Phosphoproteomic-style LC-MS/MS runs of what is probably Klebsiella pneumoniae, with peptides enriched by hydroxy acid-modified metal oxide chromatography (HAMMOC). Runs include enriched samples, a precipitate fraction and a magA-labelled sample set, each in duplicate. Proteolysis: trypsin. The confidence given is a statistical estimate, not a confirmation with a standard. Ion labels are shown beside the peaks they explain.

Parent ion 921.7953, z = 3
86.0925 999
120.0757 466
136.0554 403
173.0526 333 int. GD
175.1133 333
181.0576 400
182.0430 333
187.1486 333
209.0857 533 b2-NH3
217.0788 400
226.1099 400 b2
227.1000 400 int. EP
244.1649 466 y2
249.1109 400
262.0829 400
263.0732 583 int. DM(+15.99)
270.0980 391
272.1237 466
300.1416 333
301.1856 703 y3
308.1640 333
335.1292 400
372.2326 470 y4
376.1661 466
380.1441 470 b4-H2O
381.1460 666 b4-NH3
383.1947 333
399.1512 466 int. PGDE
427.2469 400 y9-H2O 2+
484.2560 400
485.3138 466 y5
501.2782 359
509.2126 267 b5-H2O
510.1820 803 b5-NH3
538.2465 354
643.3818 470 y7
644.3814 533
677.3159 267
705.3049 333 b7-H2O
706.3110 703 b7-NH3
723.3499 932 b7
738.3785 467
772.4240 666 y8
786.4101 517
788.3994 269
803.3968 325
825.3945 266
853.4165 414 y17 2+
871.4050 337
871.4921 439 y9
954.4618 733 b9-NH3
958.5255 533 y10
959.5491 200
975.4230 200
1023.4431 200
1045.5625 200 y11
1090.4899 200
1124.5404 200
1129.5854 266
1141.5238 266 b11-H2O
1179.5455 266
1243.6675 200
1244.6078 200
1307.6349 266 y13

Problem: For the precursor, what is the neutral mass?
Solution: Neutral mass: 2762.364 Da; formula: (m/z − 1.00728) × 3.

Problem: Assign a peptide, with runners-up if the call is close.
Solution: QPGDEPVFTSTLALDM(+15.99)SSVEASLAGPK (confidence 99%)

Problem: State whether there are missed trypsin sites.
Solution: Zero missed sites.

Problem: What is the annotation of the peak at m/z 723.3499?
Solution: Ion: b7. m/z: 723.3499. Corresponds to the first 7 residues (QPGDEPV), charge 1+.

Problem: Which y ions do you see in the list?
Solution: y2, y3, y4, y5, y7, y8, y9, y10, y11, y13 and y17.

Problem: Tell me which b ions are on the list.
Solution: b2 and b7.